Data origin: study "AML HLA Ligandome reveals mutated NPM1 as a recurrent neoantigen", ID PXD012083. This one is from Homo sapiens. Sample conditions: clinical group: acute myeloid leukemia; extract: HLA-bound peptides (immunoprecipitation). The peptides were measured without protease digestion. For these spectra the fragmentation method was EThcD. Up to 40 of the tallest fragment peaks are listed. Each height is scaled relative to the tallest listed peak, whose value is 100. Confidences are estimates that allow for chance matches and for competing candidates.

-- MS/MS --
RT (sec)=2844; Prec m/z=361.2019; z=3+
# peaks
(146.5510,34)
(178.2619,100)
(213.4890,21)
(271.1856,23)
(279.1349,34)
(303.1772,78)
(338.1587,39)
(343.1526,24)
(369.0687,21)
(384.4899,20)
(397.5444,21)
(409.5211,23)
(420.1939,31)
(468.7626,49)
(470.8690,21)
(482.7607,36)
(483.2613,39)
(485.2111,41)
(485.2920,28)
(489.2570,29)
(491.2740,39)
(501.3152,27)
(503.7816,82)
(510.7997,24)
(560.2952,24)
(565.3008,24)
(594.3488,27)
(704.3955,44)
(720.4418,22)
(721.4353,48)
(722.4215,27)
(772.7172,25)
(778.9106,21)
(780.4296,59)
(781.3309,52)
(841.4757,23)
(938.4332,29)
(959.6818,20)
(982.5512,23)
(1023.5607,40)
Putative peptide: ERWARPPAV - confident, 99%
Theoretical neutral mass: 1080.5829 Da
Backbone bonds with an ion: 4 of 8
Source protein: F-BAR and double SH3 domains protein 2 (FCHSD2, O94868)
Fragment annotation:
  303.1772 c2
  482.7607 b8^2
  483.2613 b8^2 M+1
  489.2570 c3
  491.2740 c8^2
  560.2952 c4
  594.3488 z6
  780.4296 z7